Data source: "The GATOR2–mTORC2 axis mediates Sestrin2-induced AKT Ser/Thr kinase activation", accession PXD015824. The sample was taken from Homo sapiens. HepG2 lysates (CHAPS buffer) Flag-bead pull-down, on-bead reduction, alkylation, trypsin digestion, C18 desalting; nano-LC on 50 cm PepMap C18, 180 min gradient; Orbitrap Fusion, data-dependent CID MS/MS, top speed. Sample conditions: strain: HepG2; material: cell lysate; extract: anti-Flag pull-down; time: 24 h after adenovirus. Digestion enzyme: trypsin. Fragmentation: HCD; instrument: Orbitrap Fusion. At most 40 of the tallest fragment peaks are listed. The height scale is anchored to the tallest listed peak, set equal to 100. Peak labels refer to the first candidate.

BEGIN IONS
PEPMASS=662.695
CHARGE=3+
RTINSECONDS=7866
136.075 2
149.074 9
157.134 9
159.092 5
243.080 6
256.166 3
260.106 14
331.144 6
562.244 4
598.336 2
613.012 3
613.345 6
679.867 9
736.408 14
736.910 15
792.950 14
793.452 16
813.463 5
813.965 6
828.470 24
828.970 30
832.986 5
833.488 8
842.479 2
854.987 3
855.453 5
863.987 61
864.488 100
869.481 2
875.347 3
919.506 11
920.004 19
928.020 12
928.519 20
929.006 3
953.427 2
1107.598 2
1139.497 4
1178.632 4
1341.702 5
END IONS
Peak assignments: 598.336 = y10++ | 679.867 = y11++ | 736.408 = y12++ | 792.950 = y13++ | 828.470 = y14++ | 863.987 = y15++ | 928.020 = y16++ | 260.106 = b2 | 331.144 = b3 | 1107.598 = y9-NH3 | 1178.632 = y10-NH3 | 1341.702 = y11-NH3 | 854.987 = y15-H2O++ | 919.506 = y16-NH3++ | 243.080 = b2-NH3 | 256.166 = int. AAL | 136.075 = immonium Y | 736.910 = y12++ 13C | 793.452 = y13++ 13C | 828.970 = y14++ 13C | 864.488 = y15++ 13C | 920.004 = y16-NH3++ 13C | 928.519 = y16++ 13C
Matches:
1) MQAALLYALRAITRYMT | 99%
Calculated mass: 1985.0591 Da
Matched intensity: 83%
Backbone bonds with an ion: 7 of 16
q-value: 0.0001
Protein match: Sestrin-2 (SESN2, P58004)
Residues: 464-480
Protein's organism: Homo sapiens